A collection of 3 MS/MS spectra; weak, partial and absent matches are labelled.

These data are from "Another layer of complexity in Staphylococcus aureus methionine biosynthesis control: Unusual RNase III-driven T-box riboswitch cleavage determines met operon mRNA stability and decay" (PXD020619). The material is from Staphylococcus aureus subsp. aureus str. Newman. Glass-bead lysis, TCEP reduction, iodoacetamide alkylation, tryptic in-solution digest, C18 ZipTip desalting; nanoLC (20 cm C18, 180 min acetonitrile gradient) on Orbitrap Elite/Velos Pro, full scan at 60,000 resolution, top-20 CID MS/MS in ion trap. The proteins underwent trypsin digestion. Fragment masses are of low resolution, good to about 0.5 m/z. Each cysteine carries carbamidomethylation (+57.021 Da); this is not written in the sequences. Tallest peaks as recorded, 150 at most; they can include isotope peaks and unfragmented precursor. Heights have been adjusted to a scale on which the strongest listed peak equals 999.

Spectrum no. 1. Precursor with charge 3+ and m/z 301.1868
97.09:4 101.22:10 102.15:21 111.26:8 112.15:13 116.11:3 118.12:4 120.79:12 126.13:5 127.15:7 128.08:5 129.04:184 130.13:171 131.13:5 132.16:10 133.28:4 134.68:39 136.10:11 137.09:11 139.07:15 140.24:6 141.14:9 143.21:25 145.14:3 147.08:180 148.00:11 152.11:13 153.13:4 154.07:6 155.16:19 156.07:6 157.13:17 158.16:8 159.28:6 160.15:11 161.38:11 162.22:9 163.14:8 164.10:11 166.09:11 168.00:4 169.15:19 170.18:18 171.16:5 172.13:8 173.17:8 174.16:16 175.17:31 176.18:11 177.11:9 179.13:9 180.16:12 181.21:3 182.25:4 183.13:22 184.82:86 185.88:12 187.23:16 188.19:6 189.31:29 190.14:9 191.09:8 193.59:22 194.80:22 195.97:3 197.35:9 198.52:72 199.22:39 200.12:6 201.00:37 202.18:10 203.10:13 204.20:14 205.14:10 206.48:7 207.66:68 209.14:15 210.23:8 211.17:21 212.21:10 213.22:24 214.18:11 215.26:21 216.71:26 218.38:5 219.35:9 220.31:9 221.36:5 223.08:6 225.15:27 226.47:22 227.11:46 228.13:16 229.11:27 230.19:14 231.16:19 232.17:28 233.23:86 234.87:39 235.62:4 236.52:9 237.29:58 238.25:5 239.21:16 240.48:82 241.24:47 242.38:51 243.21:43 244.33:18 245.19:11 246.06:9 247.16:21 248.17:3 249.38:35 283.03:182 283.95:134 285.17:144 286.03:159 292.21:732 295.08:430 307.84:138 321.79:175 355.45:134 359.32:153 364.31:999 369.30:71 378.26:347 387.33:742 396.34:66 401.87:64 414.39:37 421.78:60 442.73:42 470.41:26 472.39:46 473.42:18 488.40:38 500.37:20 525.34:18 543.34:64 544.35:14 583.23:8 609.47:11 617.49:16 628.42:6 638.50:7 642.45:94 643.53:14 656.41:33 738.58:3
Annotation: 147.08 y_1, 359.32 y_3, 488.40 y_4, 285.17 b_2, 414.39 b_3, 543.34 b_4, 642.45 b_5, 321.79 b_5(2+), 378.26 b_6(2+), 364.31 y_6-H2O(2+), 129.04 a_1 or y_1-H2O, 295.08 p-H2O(3+), 544.35 b_4 isotope, 643.53 b_5 isotope
ID: RKEEVIK
Certainty: highly likely, 90%
Also possible: none in contention

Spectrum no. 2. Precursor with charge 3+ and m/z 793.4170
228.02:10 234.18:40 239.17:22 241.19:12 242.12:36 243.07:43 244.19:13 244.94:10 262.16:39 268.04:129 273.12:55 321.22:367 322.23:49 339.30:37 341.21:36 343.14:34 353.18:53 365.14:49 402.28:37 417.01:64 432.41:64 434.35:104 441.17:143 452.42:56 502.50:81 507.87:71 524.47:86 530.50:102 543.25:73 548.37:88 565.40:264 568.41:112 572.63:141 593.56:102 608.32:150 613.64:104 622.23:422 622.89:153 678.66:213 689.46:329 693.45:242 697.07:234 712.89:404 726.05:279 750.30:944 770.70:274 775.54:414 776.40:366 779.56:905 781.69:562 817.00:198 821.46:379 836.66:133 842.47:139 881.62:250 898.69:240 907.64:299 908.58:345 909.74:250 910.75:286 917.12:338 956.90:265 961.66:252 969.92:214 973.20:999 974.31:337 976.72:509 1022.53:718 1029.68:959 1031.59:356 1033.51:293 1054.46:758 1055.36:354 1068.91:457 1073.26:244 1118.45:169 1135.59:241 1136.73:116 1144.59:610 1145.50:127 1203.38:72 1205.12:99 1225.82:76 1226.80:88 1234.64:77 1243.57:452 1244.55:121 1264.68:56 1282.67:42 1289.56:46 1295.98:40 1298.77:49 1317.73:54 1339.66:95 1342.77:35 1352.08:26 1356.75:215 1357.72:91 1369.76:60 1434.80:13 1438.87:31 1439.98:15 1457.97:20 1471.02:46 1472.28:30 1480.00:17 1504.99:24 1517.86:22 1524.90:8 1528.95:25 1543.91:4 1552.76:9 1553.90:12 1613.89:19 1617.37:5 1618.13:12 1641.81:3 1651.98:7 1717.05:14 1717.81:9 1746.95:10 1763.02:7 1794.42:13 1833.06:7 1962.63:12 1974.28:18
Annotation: 234.18 y_2, 321.22 y_3, 434.35 y_4, 565.40 y_5, 693.45 y_6, 750.30 y_7, 821.46 y_8, 908.58 y_9, 1022.53 y_10, 1135.59 y_11, 568.41 y_11(2+), 1234.64 y_12, 817.00 y_16(2+), 969.92 y_19(2+), 1033.51 y_20(2+), 441.17 b_4, 689.46 b_6, 1031.59 b_10, 1144.59 b_11, 1243.57 b_12, 622.23 b_12(2+), 1356.75 b_13, 1471.02 b_14, 779.56 b_15(2+), 907.64 b_18(2+), 973.20 b_19(2+), 1029.68 b_20(2+), 1073.26 b_21(2+), 548.37 y_5-NH3, 836.66 y_17-H2O(2+), 613.64 b_12-H2O(2+), 770.70 b_15-H2O(2+), 898.69 b_18-H2O(2+), 909.74 y_9 isotope, 1136.73 y_11 isotope, 1145.50 b_11 isotope, 1244.55 b_12 isotope, 1357.72 b_13 isotope
ID: IAQQTFGGLDIVINSAGQMLSSK
Certainty: almost certain, 99%
Also possible: none in contention

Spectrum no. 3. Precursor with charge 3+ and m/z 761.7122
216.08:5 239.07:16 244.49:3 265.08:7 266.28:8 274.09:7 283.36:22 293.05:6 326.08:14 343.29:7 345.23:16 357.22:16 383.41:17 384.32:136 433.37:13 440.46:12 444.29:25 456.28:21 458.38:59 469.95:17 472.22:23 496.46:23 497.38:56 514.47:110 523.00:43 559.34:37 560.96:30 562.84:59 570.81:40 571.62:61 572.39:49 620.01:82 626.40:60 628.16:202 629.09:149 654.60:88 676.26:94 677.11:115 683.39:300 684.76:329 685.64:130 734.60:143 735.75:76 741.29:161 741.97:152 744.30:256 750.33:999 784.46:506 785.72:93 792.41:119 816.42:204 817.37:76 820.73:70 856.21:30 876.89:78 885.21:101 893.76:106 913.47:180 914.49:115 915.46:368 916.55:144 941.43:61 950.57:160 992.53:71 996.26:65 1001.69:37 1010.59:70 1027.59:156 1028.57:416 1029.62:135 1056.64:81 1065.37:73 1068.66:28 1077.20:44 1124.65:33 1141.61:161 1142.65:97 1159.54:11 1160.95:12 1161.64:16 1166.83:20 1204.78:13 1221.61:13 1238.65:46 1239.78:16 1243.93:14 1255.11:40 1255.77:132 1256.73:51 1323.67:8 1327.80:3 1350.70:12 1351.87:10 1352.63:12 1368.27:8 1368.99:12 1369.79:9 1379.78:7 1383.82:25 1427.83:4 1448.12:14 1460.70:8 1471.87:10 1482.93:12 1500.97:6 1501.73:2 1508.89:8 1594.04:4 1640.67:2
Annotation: no assignments
ID: unidentified